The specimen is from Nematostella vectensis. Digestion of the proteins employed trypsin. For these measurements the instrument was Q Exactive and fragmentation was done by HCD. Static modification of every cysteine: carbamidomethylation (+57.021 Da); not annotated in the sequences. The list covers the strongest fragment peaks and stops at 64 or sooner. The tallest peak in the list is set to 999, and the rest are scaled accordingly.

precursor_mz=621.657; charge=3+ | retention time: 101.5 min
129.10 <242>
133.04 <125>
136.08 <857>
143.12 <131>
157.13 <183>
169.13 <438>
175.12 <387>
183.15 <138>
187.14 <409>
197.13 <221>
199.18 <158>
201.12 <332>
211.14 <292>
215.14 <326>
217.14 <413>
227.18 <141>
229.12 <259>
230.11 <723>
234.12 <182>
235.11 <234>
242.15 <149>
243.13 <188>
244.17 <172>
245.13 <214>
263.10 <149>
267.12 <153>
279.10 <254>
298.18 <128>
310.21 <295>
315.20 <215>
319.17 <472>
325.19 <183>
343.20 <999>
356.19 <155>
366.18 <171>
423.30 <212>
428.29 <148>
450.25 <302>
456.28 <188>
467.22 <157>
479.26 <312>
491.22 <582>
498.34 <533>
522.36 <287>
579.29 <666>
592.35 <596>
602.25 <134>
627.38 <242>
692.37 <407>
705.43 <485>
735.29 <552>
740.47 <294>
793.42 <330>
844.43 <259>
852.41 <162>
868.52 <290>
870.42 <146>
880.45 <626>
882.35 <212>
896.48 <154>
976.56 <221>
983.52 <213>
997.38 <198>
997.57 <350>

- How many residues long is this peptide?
  Residue count: 16.

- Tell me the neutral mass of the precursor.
  Taking the proton mass 1.00728 off the m/z and then multiplying by 3 gives 1861.949 Da.

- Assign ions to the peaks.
  y4 at 579.29 | y7 at 880.45 | y5 at 692.37 | y1 at 175.12 | y6 at 793.42 | y3 at 450.25 | b9 at 983.52 | b8-H2O at 852.41 | b4-NH3 at 467.22 | b3 at 356.19 | b2 at 242.15 | b8 at 870.42

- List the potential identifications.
    QLNQIDGTLSTIEFQR: very high, 99%

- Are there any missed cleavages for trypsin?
  It has none.